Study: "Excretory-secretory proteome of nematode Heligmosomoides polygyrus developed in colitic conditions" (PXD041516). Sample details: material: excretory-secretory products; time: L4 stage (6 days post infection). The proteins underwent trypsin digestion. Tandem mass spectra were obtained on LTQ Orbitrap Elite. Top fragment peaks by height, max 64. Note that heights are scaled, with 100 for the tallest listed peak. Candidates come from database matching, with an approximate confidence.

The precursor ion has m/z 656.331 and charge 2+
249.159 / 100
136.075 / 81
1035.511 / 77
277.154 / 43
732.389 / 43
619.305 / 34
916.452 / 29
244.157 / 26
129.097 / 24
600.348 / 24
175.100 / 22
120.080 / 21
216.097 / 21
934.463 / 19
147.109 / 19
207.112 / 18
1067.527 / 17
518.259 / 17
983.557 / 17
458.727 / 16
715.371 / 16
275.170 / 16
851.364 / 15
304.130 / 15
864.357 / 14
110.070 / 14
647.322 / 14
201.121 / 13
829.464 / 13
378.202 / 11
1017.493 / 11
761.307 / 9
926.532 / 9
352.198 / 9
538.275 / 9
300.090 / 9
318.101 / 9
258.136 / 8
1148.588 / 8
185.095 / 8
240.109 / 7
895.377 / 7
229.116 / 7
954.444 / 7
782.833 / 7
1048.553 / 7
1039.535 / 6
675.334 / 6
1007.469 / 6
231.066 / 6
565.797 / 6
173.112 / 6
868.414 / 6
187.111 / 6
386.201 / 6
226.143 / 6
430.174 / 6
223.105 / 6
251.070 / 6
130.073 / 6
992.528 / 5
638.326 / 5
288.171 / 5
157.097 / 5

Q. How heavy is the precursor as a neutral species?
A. The neutral mass is 1310.647 Da, from (m/z − 1.00728) × 2.

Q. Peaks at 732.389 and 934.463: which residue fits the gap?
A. It works out to 202.074, which fits tryptophan (W) with oxidation (residue mass 202.074).

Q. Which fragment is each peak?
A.
275.17,y2
518.26,y4
619.31,y5
732.39,y6
934.46,y7
1035.51,y8
1148.59,y9
277.15,b2
378.20,b3
386.20,y3-H2O
916.45,y7-H2O
458.73,y7-H2O++
1017.49,y8-H2O
565.80,y9-H2O++
249.16,a2
647.32,p-H2O++
216.10,internal TN
304.13,internal TW[+15.9949]
136.08,imm(Y)

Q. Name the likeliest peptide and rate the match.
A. YLTW[+15.9949]LTNEQK (prob. 0.90)